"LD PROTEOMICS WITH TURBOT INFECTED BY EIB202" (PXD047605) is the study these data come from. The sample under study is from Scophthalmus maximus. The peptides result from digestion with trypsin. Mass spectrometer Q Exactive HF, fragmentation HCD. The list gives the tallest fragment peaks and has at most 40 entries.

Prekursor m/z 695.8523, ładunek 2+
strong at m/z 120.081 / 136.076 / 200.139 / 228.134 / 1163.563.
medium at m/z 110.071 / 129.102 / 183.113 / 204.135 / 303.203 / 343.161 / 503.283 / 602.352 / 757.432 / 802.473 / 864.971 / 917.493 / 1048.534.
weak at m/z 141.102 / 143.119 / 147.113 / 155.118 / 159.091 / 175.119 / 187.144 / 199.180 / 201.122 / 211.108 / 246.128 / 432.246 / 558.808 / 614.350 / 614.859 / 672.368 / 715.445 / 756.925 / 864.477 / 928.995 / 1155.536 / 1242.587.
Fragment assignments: [(129.10, "y1-H2O"), (147.11, "y1"), (183.11, "int SI-H2O"), (200.14, "a2"), (201.12, "int SI"), (211.11, "b2-NH3"), (228.13, "b2"), (343.16, "b3"), (432.25, "y3"), (503.28, "y4"), (602.35, "y5"), (802.47, "y7"), (917.49, "y8"), (1048.53, "y9"), (1163.56, "y10")]
Top hit: NLDMDSIVAE(+57.02)VK
Est. probability: 30%
Lower-ranked matches: NLDMDSIVAEVK(+57.02), probability 20%
The doubt is over which residue is modified.
Neutral mass: 1389.690 Da